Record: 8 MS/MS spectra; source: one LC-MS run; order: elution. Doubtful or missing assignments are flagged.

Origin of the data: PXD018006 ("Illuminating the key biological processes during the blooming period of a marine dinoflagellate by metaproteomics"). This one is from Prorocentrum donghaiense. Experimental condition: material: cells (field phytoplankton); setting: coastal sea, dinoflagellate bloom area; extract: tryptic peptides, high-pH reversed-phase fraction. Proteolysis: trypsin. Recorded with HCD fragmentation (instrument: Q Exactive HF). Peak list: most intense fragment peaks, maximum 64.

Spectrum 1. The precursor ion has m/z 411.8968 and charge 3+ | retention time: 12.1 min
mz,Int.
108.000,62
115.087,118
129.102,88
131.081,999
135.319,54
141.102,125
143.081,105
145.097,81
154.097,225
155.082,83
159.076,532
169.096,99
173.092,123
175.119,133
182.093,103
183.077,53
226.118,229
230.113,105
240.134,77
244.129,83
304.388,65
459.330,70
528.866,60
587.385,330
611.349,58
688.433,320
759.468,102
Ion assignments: -
Sequence: unidentified

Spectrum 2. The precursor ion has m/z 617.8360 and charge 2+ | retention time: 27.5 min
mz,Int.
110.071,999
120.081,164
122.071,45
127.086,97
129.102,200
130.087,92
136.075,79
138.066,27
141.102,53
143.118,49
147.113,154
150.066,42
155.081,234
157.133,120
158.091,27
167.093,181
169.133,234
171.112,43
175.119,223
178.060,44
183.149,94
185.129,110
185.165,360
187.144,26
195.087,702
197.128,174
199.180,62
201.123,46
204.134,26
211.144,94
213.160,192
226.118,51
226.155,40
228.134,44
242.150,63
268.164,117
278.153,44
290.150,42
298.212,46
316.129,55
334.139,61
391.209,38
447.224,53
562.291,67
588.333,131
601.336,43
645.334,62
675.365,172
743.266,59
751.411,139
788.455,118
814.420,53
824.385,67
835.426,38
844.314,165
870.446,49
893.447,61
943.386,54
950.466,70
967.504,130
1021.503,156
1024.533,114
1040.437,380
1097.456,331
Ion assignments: -
Sequence: unknown

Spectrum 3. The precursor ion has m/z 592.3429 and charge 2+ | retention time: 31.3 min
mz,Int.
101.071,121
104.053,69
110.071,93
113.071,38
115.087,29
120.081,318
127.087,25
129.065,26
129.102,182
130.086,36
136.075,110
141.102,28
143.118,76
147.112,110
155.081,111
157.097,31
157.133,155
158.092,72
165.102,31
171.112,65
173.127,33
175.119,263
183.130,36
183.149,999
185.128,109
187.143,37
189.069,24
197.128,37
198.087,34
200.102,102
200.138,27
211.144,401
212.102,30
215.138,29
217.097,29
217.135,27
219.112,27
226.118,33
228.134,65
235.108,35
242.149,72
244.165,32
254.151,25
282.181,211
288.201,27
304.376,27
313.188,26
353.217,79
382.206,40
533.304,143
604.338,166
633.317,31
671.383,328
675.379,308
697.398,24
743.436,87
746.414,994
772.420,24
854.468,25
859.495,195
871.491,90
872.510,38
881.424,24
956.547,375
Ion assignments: 175.119 y1 +R | 288.201 y2 +L | 533.304 y5 +TSG | 604.338 y6 +A | 675.379 y7 +A | 746.414 y8 +A | 859.495 y9 +I | 956.547 y10 +P | 129.065 b2 +AG | 228.134 b3 +V | 158.092 y1-17 | 101.071 a2 | 200.138 a3 | 254.151 GVP internal | 282.181 PIA internal | 353.217 PIAA internal
Sequence: AGVPIAAATSGLR
Match confidence: 99%
Bond coverage: 9 of 12
Order not shown by the fragments: A1-G2, T9-G11

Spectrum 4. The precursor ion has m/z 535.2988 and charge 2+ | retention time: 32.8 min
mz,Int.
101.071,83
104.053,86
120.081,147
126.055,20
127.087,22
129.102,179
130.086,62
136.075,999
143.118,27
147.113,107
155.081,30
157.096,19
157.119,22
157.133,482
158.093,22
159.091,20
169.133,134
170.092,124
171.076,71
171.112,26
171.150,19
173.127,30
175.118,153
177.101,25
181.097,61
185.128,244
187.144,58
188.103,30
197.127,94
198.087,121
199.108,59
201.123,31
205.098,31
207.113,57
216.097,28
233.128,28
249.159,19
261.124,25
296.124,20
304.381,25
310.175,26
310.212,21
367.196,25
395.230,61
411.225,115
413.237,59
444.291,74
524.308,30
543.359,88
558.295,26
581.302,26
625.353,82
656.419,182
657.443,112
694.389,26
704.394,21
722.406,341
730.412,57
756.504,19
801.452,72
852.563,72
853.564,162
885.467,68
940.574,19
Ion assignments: 147.113 y1 +K | 310.175 y2 +Y | 411.225 y3 +T | 524.308 y4 +I | 625.353 y5 +T | 722.406 y6 +P | 885.467 y7 +Y | 185.128 b2 +AL | 129.102 y1-18 | 130.086 y1-17 | 704.394 y6-18 | 157.133 a2 | 171.112 PT-28 internal | 181.097 PT-18 internal | 199.108 PT internal | 233.128 YP-28 internal | 261.124 YP internal | 413.237 PTIT internal | 136.075 Y immonium
Sequence: ALYPTITYK
Match confidence: 99%
Bond coverage: 7 of 8
Order not shown by the fragments: A1-L2

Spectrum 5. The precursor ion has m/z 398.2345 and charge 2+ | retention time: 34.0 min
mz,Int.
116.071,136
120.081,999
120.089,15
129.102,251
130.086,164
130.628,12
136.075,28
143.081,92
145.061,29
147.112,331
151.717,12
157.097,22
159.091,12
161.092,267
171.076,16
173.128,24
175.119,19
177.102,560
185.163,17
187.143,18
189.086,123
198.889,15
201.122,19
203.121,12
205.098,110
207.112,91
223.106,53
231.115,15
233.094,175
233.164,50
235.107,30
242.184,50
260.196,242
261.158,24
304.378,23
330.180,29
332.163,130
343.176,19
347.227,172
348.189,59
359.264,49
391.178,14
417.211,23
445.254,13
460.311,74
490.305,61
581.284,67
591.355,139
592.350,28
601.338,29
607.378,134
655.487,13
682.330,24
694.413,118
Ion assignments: 147.112 y1 +K | 260.196 y2 +L | 347.227 y3 +S | 460.311 y4 +L | 607.378 y5 +F | 694.413 y6 +S | 189.086 b2 +TS | 129.102 y1-18 | 130.086 y1-17 | 242.184 y2-18 | 171.076 b2-18 | 161.092 a2 | 173.128 LS-28 internal | 201.122 LS internal | 207.112 SF-28 internal | 233.164 FL-28 internal | 235.107 SF internal | 261.158 FL internal | 330.180 SFL-18 internal | 348.189 SFL internal | 120.081 F immonium
Sequence: TSFLSLK
Match confidence: 98%
Bond coverage: 6 of 6
Order not shown by the fragments: none

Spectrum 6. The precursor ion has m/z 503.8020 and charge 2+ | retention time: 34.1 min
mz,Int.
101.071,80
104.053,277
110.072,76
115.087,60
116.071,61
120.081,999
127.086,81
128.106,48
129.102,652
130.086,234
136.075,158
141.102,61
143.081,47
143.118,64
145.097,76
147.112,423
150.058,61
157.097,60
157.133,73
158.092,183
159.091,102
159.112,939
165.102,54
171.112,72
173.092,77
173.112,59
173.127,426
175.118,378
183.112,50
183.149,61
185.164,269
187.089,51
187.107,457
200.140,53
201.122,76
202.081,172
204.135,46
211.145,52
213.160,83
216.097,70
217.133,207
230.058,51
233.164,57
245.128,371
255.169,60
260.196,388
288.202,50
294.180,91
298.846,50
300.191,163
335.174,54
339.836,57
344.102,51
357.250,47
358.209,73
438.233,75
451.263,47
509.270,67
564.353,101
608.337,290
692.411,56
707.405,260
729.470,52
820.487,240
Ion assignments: 147.112 y1 +K | 294.180 y2 +F | 438.233 y4 +GS | 509.270 y5 +A | 608.337 y6 +V | 707.405 y7 +V | 820.487 y8 +L | 187.107 b2 +SV | 300.191 b3 +L | 129.102 y1-18 | 130.086 y1-17 | 159.112 a2 | 143.118 VA-28 internal | 171.112 VA internal | 185.164 VL-28 internal | 213.160 VL internal | 216.097 AGS internal | 120.081 F immonium
Sequence: SVLVVAGSFK
Match confidence: 95%
Bond coverage: 7 of 9
Order not shown by the fragments: S1-V2, G7-S8

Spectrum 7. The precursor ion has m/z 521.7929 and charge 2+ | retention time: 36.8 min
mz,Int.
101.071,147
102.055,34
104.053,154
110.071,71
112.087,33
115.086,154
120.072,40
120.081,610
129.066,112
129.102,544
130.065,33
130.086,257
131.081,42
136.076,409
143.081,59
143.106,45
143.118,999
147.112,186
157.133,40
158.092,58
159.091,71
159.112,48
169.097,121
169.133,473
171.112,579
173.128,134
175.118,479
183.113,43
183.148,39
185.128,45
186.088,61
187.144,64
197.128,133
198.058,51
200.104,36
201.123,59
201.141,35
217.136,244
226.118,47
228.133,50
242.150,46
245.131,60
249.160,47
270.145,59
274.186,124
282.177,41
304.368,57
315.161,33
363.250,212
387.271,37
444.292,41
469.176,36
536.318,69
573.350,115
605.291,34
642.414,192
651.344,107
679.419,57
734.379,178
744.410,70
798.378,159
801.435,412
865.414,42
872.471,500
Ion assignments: 175.118 y1 +R | 274.186 y2 +V | 387.271 y3 +I | 573.350 y4 +W | 744.410 y6 +GN | 801.435 y7 +G | 872.471 y8 +A | 171.112 b2 +GL | 242.150 b3 +A | 158.092 y1-17 | 143.118 a2 | 186.088 AGG internal | 112.087 R-17 immonium | 159.091 W immonium
Sequence: GLAGGNWIVR
Match confidence: 95%
Bond coverage: 7 of 9
Order not shown by the fragments: G1-L2, G5-N6

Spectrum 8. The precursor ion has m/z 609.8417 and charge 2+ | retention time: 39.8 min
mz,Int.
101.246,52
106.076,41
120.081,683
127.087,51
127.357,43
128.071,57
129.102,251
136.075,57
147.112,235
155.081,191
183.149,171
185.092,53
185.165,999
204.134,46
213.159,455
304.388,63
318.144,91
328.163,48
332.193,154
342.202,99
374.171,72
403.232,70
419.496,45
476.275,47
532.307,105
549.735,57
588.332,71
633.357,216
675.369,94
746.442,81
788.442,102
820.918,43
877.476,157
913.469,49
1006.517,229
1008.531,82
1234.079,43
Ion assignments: 147.112 y1 +K | 204.134 y2 +G | 332.193 y3 +Q | 532.307 y5 +SL | 633.357 y6 +T | 746.442 y7 +L | 877.476 y8 +M | 1006.517 y9 +E | 213.159 b2 +VI | 342.202 b3 +E | 129.102 y1-18 | 185.165 a2 | 374.171 IEM internal
Sequence: VIEMLTSLQGK
Match confidence: 98%
Bond coverage: 8 of 10
Order not shown by the fragments: V1-I2, S7-L8